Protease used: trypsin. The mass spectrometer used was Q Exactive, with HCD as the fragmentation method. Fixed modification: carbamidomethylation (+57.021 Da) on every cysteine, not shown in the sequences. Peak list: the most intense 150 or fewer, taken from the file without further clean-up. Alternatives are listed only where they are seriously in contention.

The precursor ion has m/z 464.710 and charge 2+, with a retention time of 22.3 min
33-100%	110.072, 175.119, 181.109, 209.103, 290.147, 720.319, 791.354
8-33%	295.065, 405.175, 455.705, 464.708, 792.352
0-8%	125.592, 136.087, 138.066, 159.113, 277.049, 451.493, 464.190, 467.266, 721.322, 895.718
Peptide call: HATVDDDR, very high
PTMs: none | Chemical formula: C36H57N13O16 | Calculated mass: 927.4046 Da | Intensity explained: 87% | Bonds covered: 5 of 7 | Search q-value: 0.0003
Assigned peaks:
175.119 → y1
290.147 → y2
405.175 → y3
720.319 → y6
791.354 → y7
209.103 → b2
181.109 → a2
455.705 → prec-H2O²⁺
464.708 → prec²⁺
110.072 → Imm-H
721.322 → y6 M+1
792.352 → y7 M+1